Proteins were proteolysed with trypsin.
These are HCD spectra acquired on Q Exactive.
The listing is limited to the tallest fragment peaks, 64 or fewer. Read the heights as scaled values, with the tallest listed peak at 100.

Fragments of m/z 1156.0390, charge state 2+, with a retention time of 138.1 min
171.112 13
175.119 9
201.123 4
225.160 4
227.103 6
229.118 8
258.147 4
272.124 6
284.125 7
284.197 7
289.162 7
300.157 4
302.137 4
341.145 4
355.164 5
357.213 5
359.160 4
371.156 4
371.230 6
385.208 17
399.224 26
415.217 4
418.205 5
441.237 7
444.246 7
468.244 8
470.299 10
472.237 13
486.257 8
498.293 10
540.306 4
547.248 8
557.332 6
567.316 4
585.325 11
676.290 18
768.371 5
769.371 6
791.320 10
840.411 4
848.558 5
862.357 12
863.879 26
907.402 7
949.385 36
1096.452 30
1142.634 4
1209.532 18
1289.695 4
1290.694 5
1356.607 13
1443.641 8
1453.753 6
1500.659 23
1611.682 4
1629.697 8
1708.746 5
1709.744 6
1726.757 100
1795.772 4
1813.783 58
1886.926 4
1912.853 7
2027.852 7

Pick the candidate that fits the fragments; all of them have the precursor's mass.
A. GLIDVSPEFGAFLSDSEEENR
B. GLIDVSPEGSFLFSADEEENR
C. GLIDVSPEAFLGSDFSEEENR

Pick B, GLIDVSPEGSFLFSADEEENR. Count of matched b and y ions: 18 for A, 24 for B and 18 for C.

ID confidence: 99%
Matched peaks: b2+ = 171.11, y1+ = 175.12, int(ID-CO) = 201.12, int(PE) = 227.10, int(ID) = 229.12, int(PEG) = 284.13, b3+ = 284.20, y2+ = 289.16, int(DVS) = 302.14, int(SPEG) = 371.16, a4+ = 371.23, b4+ = 399.22, int(IDVS) = 415.22, y3+ = 418.21, a5+ = 470.30, b5+ = 498.29, y4+ = 547.25, a6+ = 557.33, b6-H2O+ = 567.32, b6+ = 585.33, y5+ = 676.29, y6+ = 791.32, y7+ = 862.36, y15++ = 863.88, y16++ = 907.40, y8+ = 949.39, y9+ = 1096.45, y10+ = 1209.53, y11+ = 1356.61, y12+ = 1443.64, y13+ = 1500.66, y14-H2O+ = 1611.68, y14+ = 1629.70, y15-H2O+ = 1708.75, y15-NH3+ = 1709.74, y15+ = 1726.76, y16-H2O+ = 1795.77, y16+ = 1813.78, y17+ = 1912.85